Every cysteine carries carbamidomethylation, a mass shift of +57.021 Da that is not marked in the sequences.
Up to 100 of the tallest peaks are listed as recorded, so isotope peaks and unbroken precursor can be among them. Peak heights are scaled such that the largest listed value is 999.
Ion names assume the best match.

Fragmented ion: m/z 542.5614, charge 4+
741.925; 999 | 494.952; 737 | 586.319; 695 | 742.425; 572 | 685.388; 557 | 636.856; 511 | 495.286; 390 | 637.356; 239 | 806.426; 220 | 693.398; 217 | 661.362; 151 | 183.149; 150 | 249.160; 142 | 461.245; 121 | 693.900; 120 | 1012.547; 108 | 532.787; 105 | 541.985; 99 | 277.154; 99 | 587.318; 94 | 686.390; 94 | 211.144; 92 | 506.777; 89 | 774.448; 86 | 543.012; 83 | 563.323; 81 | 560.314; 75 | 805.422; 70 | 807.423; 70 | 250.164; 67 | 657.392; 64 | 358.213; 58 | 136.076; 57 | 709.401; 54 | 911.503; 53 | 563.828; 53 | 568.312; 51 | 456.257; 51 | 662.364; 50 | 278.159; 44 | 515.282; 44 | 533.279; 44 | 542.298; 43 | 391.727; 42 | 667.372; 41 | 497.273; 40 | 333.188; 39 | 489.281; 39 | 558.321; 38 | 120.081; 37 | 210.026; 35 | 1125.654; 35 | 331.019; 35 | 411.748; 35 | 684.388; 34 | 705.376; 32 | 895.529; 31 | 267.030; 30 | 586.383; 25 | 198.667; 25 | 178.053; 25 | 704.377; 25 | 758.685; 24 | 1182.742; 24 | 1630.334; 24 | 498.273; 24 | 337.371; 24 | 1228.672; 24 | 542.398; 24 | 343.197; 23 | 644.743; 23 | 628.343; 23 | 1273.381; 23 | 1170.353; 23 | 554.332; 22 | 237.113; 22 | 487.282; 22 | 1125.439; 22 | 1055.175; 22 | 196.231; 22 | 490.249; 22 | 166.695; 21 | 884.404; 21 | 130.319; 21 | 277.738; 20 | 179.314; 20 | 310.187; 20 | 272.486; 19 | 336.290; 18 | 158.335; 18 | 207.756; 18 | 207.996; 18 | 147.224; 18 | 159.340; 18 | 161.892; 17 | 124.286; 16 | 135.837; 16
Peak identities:
| m/z | ion |
|---|---|
| 333.188 | y3 |
| 461.245 | y4 |
| 560.314 | y5 |
| 661.362 | y6 |
| 774.448 | y7 |
| 911.503 | y8 |
| 456.257 | y8(2+) |
| 1012.547 | y9 |
| 506.777 | y9(2+) |
| 563.323 | y10(2+) |
| 636.856 | y11(2+) |
| 693.398 | y12(2+) |
| 741.925 | y13(2+) |
| 494.952 | y13(3+) |
| 515.282 | b5 |
| 586.319 | b6 |
| 685.388 | b7 |
| 343.197 | b7(2+) |
| 391.727 | b8(2+) |
| 895.529 | b9 |
| 628.343 | y11-NH3(2+) |
| 684.388 | y12-H2O(2+) |
| 497.273 | b5-H2O |
| 568.312 | b6-H2O |
| 667.372 | b7-H2O |
| 558.321 | a6 |
| 657.392 | a7 |
| 183.149 | int PL-CO |
| 211.144 | int PL |
| 358.213 | int PLF |
| 709.401 | int PLFITH |
| 120.081 | F immonium |
| 495.286 | y13(3+) iso1 |
| 498.273 | b5-H2O iso1 |
| 563.828 | y10(2+) iso1 |
| 587.318 | b6 iso1 |
| 637.356 | y11(2+) iso1 |
| 662.364 | y6 iso1 |
| 686.390 | b7 iso1 |
| 693.900 | y12(2+) iso1 |
| 742.425 | y13(2+) iso1 |
Proposed sequence: KGELSAVPLFITHITVQASR (confidence 0.99)
Modified residues: none | Formula: C98H163N27O28 | Theoretical neutral mass: 2166.2161 Da | Mass error: +0.2 ppm | Intensity explained: 77% | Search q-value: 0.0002 | Source protein: Pre-mRNA-splicing factor prp12 (prp12, Q9UTT2) | Position in protein: 970-989 | Taxon: Schizosaccharomyces pombe | Measured neutral mass: 2166.216 Da

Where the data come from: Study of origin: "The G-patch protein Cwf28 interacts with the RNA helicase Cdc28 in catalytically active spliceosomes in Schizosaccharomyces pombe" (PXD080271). Sample organism: Schizosaccharomyces pombe. The study asks which proteins associate with the essential fission yeast G-patch protein Cwf28, to place it within the spliceosome. Native Cwf28-containing complexes were isolated by tandem affinity purification from a TAP-tagged strain and identified by LC-MS/MS. Two biological replicates were each measured in technical duplicate, with no control pulldown. Sample details: strain: h- cwf28-TAP::KanMX4; genotype: Cwf28 C-terminally TAP-tagged; material: tandem affinity purification eluate from cells; treatment: bait: Cwf28-TAP; medium: YE + 5S, 32 °C; extract: tandem affinity purification, tryptic digest. Protein digestion was performed with trypsin. Spectra were recorded on LTQ Orbitrap Elite using HCD fragmentation.